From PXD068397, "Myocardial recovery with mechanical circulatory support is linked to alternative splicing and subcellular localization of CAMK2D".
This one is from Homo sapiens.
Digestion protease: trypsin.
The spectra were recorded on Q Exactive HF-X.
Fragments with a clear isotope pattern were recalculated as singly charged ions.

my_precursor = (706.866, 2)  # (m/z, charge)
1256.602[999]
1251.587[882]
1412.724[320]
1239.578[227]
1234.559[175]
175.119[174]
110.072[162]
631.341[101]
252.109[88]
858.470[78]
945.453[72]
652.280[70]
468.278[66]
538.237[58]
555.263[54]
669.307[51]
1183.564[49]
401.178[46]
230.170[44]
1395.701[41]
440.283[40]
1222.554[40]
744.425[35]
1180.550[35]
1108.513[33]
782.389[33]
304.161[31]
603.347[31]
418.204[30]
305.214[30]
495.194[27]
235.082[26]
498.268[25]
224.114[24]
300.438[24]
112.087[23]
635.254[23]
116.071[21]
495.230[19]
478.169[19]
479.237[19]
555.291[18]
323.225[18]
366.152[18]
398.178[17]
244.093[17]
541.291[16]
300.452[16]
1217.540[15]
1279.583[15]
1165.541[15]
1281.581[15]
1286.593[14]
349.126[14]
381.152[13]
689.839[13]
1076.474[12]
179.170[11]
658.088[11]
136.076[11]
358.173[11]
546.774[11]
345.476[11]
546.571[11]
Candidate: [+304.2071]-YYINHNER
Estimated confidence: 99%
Molecular formula: C57[13C]7H94N16[15N]2O18; Cleavages seen: 7 of 7; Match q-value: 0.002; Protein: Pleckstrin homology domain-containing family A member 5 (PLEKHA5, Q9HAU0); Protein positions: 73-80; Protein's organism: Homo sapiens; Neutral mass: 1411.717 Da
Peak annotations: 175.119: y1, 304.161: y2, 418.204: y3, 555.263: y4, 669.307: y5, 782.389: y6, 945.453: y7, 468.278: b1, 631.341: b2, 744.425: b3, 858.470: b4, 498.268: b5^2, 555.291: b6^2, 401.178: y3-NH3, 538.237: y4-NH3, 652.280: y5-NH3, 546.774: b6-NH3^2, 440.283: a1, 603.347: a2, 1412.724: precursor, 366.152: internal NHN, 381.152: internal HNE, 479.237: internal INHN, 495.194: internal NHNE, 110.072: imm. H, 112.087: imm. R-NH3, 136.076: imm. Y, 305.214: whole tag